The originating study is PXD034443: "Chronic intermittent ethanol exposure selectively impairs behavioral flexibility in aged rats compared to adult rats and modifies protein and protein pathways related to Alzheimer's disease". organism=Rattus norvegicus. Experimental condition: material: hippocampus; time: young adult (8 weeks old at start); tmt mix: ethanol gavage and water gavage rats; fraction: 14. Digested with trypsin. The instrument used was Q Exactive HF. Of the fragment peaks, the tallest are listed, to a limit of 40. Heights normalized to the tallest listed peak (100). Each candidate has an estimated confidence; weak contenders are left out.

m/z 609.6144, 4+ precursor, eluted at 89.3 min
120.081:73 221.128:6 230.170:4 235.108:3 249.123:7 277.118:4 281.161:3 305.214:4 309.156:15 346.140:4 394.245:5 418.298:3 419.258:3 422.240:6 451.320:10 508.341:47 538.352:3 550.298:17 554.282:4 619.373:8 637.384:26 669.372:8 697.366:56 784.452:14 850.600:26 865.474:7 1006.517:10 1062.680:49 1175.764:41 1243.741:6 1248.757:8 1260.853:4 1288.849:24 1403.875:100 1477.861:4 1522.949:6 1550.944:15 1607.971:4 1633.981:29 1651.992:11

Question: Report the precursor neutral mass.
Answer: The value is 2434.428 Da, the product of (m/z − 1.00728) and 4.

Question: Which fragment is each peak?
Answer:
y1 +K(+304.21)	451.320
y2 +G	508.341
y3 +E	637.384
y4 +F	784.452
b1 +(+304.21)-L	418.298
b2 +K(+304.21)	850.600
b4 +PD	1062.680
b5 +L	1175.764
b6 +L	1288.849
b7 +D	1403.875
b8 +F	1550.944
b9 +T	1651.992
y3-H2O	619.373
b9-H2O	1633.981
a6	1260.853
a8	1522.949
internal FT-CO	221.128
internal FT	249.123
internal FE	277.118
internal PDLLD	554.282
imm F	120.081
cleaved tag	305.214

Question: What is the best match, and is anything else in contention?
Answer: (+304.21)-LK(+304.21)PDLLDFTFEGK(+304.21), 99%

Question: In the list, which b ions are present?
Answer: b1, b2, b4, b5, b6, b7, b8 and b9.